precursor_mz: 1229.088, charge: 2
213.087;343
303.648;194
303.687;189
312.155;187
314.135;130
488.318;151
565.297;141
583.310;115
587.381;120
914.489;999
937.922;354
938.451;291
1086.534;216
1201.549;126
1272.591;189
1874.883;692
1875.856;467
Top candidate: GITPDVPVDQYADGDPDDVLVTR (prob. 0.90)
PTMs: none | Bond coverage: 7 of 22 | Measured neutral mass: 2456.161 Da
Identified fragments:
213.087;343 internal-PD
303.648;194 none
303.687;189 none
312.155;187 internal-PDV
314.135;130 internal-TPD
488.318;151 y4
565.297;141 b6-H2O
583.310;115 b6
587.381;120 y5
914.489;999 y8
937.922;354 y17^2
938.451;291 none
1086.534;216 y10
1201.549;126 y11
1272.591;189 y12
1874.883;692 y17
1875.856;467 none

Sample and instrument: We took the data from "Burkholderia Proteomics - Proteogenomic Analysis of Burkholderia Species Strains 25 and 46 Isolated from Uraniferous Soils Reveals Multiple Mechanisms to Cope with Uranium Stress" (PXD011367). The origin of the sample is Burkholderia sp. H5.7(2011). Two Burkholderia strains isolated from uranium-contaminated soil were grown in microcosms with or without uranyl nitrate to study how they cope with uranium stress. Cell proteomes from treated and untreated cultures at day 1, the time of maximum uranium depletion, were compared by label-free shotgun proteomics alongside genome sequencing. Sample details: strain: SRS-46; genome: SAMN08567954; material: cells; treatment: uranyl nitrate; dose: 1000 µM uranium; time: 1 day; medium: 4 M medium with 0.04% yeast extract. Enzyme: trypsin. The mass spectrometer used for acquisition was Q Exactive.